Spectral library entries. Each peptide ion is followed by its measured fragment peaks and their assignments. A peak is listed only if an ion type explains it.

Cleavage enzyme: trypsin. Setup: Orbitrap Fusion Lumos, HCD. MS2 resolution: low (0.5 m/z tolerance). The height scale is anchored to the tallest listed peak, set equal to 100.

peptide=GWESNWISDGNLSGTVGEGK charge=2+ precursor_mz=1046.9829
mz:244.1; I:36; assignment:b2
mz:333.2; I:23; assignment:y3
mz:390.3; I:41; assignment:y4
mz:557.3; I:26; assignment:b5-NH3
mz:647.3; I:35; assignment:y7
mz:734.4; I:38; assignment:y8
mz:743.3; I:24; assignment:b6-NH3
mz:847.5; I:23; assignment:y9
mz:873.5; I:26; assignment:b7
mz:1018.5; I:32; assignment:y11
mz:1220.6; I:100; assignment:y13
mz:1221.6; I:40; assignment:y13 iso1
mz:1333.7; I:26; assignment:y14
mz:1334.7; I:23; assignment:y14 iso1
Conf.: near certain

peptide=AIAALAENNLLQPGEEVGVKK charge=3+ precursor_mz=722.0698
mz:157.1; I:53; assignment:a2
mz:185.1; I:32; assignment:b2
mz:256.1; I:39; assignment:b3
mz:275.2; I:8; assignment:y2
mz:327.2; I:32; assignment:b4
mz:431.4; I:11; assignment:y4
mz:530.3; I:9; assignment:y5
mz:659.4; I:9; assignment:y6
mz:827.8; I:14; assignment:y15++
mz:862.8; I:8; assignment:y16++
mz:868.5; I:12; assignment:b9
mz:919.6; I:28; assignment:y17++
mz:942.6; I:100; assignment:y9
mz:943.6; I:68; assignment:y9 iso1
mz:990.9; I:17; assignment:y19++
mz:1053.6; I:30; assignment:y10-NH3
mz:1054.6; I:14; assignment:y10-NH3 iso1
mz:1070.6; I:22; assignment:y10
mz:1071.5; I:17; assignment:y10 iso1
mz:1183.7; I:27; assignment:y11
mz:1184.7; I:11; assignment:y11 iso1
Conf.: near certain

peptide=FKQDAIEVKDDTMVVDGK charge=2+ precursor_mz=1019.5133
mz:204.2; I:78; assignment:y2
mz:276.3; I:48; assignment:b2
mz:319.3; I:100; assignment:y3
mz:404.4; I:40; assignment:b3
mz:418.3; I:87; assignment:y4
mz:517.4; I:51; assignment:y5
mz:519.4; I:42; assignment:b4
mz:590.4; I:45; assignment:b5
mz:648.5; I:45; assignment:y6
mz:703.5; I:63; assignment:b6
mz:749.6; I:39; assignment:y7
mz:832.5; I:40; assignment:b7
mz:882.3; I:66; assignment:y16++
mz:931.6; I:54; assignment:b8
mz:946.3; I:38; assignment:y17++
mz:979.6; I:59; assignment:y9
mz:1010.9; I:63; assignment:precursor-H2O++
mz:1107.6; I:82; assignment:y10
mz:1108.6; I:53; assignment:y10 iso1
mz:1206.7; I:59; assignment:y11
mz:1207.7; I:41; assignment:y11 iso1
mz:1335.7; I:92; assignment:y12
mz:1336.7; I:60; assignment:y12 iso1
mz:1448.8; I:48; assignment:y13
mz:1449.8; I:38; assignment:y13 iso1
mz:1519.8; I:38; assignment:y14
mz:1620.9; I:38; assignment:b14
mz:1621.8; I:42; assignment:b14 iso1
mz:1634.8; I:43; assignment:y15
Conf.: near certain

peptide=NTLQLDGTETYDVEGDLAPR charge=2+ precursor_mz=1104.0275
mz:216.0; I:28; assignment:b2
mz:311.2; I:25; assignment:b3-H2O
mz:440.4; I:12; assignment:b4-NH3
mz:457.2; I:29; assignment:b4
mz:553.3; I:16; assignment:b5-NH3 or y5-H2O
mz:570.3; I:15; assignment:b5
mz:628.3; I:52; assignment:y6
mz:757.4; I:32; assignment:y7
mz:758.3; I:13; assignment:y7 iso1
mz:856.4; I:26; assignment:y8
mz:931.2; I:23; assignment:y17-H2O++
mz:971.5; I:25; assignment:y9
mz:1095.2; I:13; assignment:precursor-H2O++
mz:1134.7; I:35; assignment:y10
mz:1135.7; I:18; assignment:y10 iso1
mz:1235.7; I:42; assignment:y11
mz:1236.7; I:43; assignment:b11
mz:1364.8; I:37; assignment:y12
mz:1365.8; I:15; assignment:y12 iso1
mz:1465.7; I:25; assignment:y13
mz:1522.8; I:68; assignment:y14
mz:1523.7; I:41; assignment:y14 iso1
mz:1620.6; I:16; assignment:y15-NH3
mz:1637.8; I:100; assignment:y15
mz:1638.8; I:75; assignment:y15 iso1
mz:1732.8; I:22; assignment:y16-H2O
mz:1750.8; I:67; assignment:y16
mz:1751.9; I:68; assignment:y16 iso1
mz:1861.9; I:20; assignment:y17-NH3
mz:1878.9; I:25; assignment:y17
mz:1880.0; I:23; assignment:y17 iso1
Conf.: near certain

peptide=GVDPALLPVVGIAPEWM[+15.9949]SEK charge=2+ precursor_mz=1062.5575
mz:440.3; I:12; assignment:b5
mz:510.3; I:9; assignment:y4
mz:553.3; I:28; assignment:b6
mz:554.3; I:12; assignment:b6 iso1
mz:638.4; I:10; assignment:a7
mz:666.4; I:50; assignment:b7
mz:667.3; I:23; assignment:b7 iso1
mz:678.3; I:37; assignment:y5-H2O
mz:679.2; I:14; assignment:y5-H2O iso1
mz:696.4; I:10; assignment:y5
mz:763.5; I:17; assignment:b8
mz:904.5; I:9; assignment:y7-H2O
mz:922.4; I:50; assignment:y7
mz:923.4; I:27; assignment:y7 iso1
mz:993.5; I:21; assignment:y8
mz:1163.6; I:27; assignment:y10
mz:1164.6; I:19; assignment:y10 iso1
mz:1262.6; I:17; assignment:y11
mz:1263.6; I:13; assignment:y11 iso1
mz:1440.8; I:9; assignment:y13-H2O
mz:1458.8; I:100; assignment:y13
mz:1459.8; I:84; assignment:y13 iso1
mz:1571.9; I:12; assignment:y14
mz:1572.9; I:14; assignment:y14 iso1
Conf.: near certain